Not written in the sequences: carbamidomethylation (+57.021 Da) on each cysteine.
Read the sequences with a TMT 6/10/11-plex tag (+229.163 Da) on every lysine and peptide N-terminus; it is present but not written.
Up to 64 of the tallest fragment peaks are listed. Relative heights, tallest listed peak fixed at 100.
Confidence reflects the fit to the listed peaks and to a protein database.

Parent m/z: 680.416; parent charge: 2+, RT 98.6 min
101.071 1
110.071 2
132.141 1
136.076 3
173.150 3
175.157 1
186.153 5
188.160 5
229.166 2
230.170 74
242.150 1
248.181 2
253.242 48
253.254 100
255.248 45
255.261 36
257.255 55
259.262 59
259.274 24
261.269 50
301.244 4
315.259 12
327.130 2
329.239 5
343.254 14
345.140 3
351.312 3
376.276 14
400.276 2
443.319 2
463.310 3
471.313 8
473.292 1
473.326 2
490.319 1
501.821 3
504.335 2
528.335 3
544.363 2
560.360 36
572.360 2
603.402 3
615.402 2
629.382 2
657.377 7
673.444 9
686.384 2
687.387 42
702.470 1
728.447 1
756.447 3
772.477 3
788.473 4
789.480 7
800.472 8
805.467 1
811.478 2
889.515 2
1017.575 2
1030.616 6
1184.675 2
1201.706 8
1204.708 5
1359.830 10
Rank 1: LQTDIPSK
Probability: 0.99
Close rivals: -
Modifications: only the fixed ones; Theoretical neutral mass: 1358.8175 Da; Share of listed intensity explained: 32%; Bond coverage: 7 of 7; Protein: Poly [ADP-ribose] polymerase (MGAL_10B032600, A0A8B6CYA7); Location: 1611-1618; Observed mass: 1358.817 Da
Interpreted peaks: 230.170 (whole tag) | 687.387 (b4) | 560.360 (y3) | 376.276 (y1) | 343.254 (b1) | 315.259 (a1) | 1359.830 (parent) | 673.444 (y4) | 471.313 (b2) | 800.472 (b5) | 788.473 (y5) | 772.477 (a5) | 463.310 (y2) | 345.140 (QTD internal) | 889.515 (y6) | 572.360 (b3) | 1017.575 (y7) | 327.130 (QTD-H2O internal) | 443.319 (a2) | 544.363 (a3) | 101.071 (Q immonium)

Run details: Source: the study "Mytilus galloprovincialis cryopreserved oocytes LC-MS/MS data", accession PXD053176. Sample from Mytilus galloprovincialis. Experimental condition: material: oocytes; multiplexed conditions: seawater control, DMSO 1.5 M, ethylene glycol 1.5 M, each cryoprotectant with flash freezing or monitored slow freezing; fraction: 5. Peptides were produced with trypsin as the protease. Instrument: LTQ Orbitrap Elite.